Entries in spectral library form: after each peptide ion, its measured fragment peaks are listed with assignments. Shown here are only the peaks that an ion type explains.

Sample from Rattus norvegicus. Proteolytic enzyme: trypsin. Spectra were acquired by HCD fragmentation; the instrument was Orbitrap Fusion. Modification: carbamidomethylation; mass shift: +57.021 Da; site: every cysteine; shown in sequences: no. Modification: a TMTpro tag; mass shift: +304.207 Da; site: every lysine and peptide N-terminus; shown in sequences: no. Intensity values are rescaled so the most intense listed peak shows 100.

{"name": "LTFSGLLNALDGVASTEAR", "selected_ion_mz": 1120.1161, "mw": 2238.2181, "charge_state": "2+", "mz_values": [175.119,246.156,305.214,390.304,418.298,501.335,519.346,634.314,638.419,666.413,753.445,772.396,773.378,790.405,792.459,810.466,895.560,905.430,923.552,1018.513,1036.633,1089.552,1111.110,1150.678,1203.593,1221.713,1316.676,1449.828,1486.783,1573.815,1720.877,1821.929], "intensity_values": [14,17,20,27,46,4,25,6,10,10,8,5,4,100,4,13,5,8,18,7,6,10,10,7,12,4,8,5,9,13,6,8], "ann": ["y1","y2","whole tag","a1","b1","b2-H2O","b2","y6","a3","b3","b4","y8-H2O","y8-NH3","y8","b5-H2O","b5","a6","y9","b6","y10","b7","y11","prec-H2O²⁺","b8","y12","b9","y13","b11","y15","y16","y17","y18"]}
Confidence: 99%

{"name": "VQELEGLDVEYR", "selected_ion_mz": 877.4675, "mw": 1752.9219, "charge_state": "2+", "mz_values": [136.076,158.092,175.119,229.118,258.108,286.140,305.214,321.156,338.182,344.145,371.193,376.288,404.283,415.182,467.225,532.342,549.267,566.293,633.389,661.384,664.294,681.320,746.474,774.468,851.426,868.958,903.511,960.532,980.468,1073.616,1093.552,1188.643,1222.594,1332.643,1333.629,1350.654,1416.754], "intensity_values": [7,11,39,4,5,5,23,19,100,3,4,34,53,4,8,18,3,93,6,28,6,8,3,13,35,4,15,11,9,3,17,15,9,4,8,16,3], "ann": ["imm Y","y1-NH3","y1","LD internal","QE internal","GLD internal","whole tag","y2-NH3","y2","DVE internal","QEL internal","a1","b1","EGLD internal","y3","b2","y4-NH3","y4","a3","b3","y5-NH3","y5","a4","b4","y7","prec-NH3²⁺","b5","b6","y8","b7","y9","b8","y10","y11-H2O","y11-NH3","y11","b10"]}
Confidence: 99%

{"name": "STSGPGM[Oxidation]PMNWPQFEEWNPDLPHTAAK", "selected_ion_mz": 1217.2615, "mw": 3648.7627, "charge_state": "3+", "mz_values": [159.092,201.106,207.124,212.103,213.087,226.119,229.101,235.119,301.130,305.215,326.171,343.144,348.203,373.187,392.247,407.249,416.254,451.320,455.775,464.781,478.241,493.295,502.230,522.357,529.223,580.327,593.394,627.362,631.273,637.348,676.431,694.442,791.422,817.348,831.502,874.459,928.554,938.457,1041.637,1156.663,1253.717,1280.598,1281.593,1367.764,1466.673], "intensity_values": [23,9,10,11,20,44,10,52,7,18,11,33,8,18,24,17,14,44,27,27,10,16,28,46,9,32,66,22,17,37,14,60,50,9,29,36,100,50,18,9,28,9,13,6,10], "ann": ["imm W","PM-CO internal","PH-CO internal","NP internal","PD internal","PQ internal","PM internal","PH internal","NW internal","whole tag","PDL internal","PMN internal","LPH internal","PQF internal","b1","y5-H2O²⁺","y5²⁺","y1","y6-H2O²⁺","y6²⁺","PHTAA internal","b2","PQFE internal","y2","PMNW internal","b3","y3","y9²⁺","PQFEE internal","b4","y4-H2O","y4","b6","PQFEEW internal","y5","b7-CH4SO","y6","b7","y7","y8","y9","b10","b10 13C","y10","b11"]}
Confidence: 95%

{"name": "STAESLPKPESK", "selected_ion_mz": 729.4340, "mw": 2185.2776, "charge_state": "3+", "mz_values": [305.214,364.252,392.246,451.320,493.294,536.337,538.352,564.331,647.404,667.394,693.374,711.926,752.411,762.395,764.447,780.405,865.495,875.478,893.490,1196.748,1293.802], "intensity_values": [56,6,19,19,9,7,26,16,47,7,32,29,6,15,100,48,12,20,30,6,18], "ann": ["whole tag","a1","b1","y1","b2","a3","y2","b3","y6²⁺","y3","b4","b8²⁺","a5","b5-H2O","y4","b5","a6","b6-H2O","b6","y5","y6"]}
Confidence: 99%

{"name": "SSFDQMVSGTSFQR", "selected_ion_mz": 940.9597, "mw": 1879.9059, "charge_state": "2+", "mz_values": [120.081,158.092,175.119,207.113,235.108,244.093,276.134,286.151,303.178,305.214,364.252,392.247,433.219,450.246,451.284,479.278,520.252,537.278,598.352,626.347,638.326,678.321,695.347,741.374,765.353,782.379,869.432,881.448,931.955,972.478,1000.473,1012.489,1099.542,1122.536,1123.522,1140.547,1186.572,1255.574,1402.640,1489.674], "intensity_values": [9,9,47,7,5,6,6,18,9,19,10,39,10,8,7,19,6,14,9,13,7,5,18,54,5,29,41,17,11,6,28,16,17,12,18,100,6,15,7,13], "ann": ["imm F","y1-NH3","y1","SF-CO internal","SF internal","DQ internal","FQ internal","y2-NH3","y2","whole tag","a1","b1","y3-NH3","y3","a2","b2","y4-NH3","y4","a3","b3","y5","y6-NH3","y6","b4","y7-NH3","y7","b5","y8","prec-H2O²⁺","a6","b6","y9","b7","y10-H2O","y10-NH3","y10","b8","y11","y12","y13"]}
Confidence: 99%

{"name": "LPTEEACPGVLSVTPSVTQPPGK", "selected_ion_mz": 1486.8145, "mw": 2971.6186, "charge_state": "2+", "mz_values": [155.082,185.092,254.150,266.149,284.160,305.214,315.113,367.234,385.209,390.304,414.180,418.298,451.320,457.192,508.341,528.230,605.394,616.400,684.436,688.261,702.447,745.442,813.480,874.484,931.553,945.520,1077.558,1078.559,1105.552,1106.554,1214.706,1215.708,1259.637], "intensity_values": [2,2,4,2,2,15,2,3,2,14,1,49,10,2,11,4,22,3,2,3,100,5,7,9,2,6,4,4,8,8,4,4,3], "ann": ["PG internal","PS internal","PGV internal","PSV-H2O internal","PSV internal","whole tag","CPG internal","PGVL internal","SVTP internal","a1","CPGV internal","b1","y1","PTEE internal","y2","PTEEA internal","y3","b3","y4-H2O","PTEEAC internal","y4","b4","y5-NH3","b5","y6","b6","a7","a7 13C","b7","b7 13C","y9","y9 13C","b9"]}
Confidence: 99%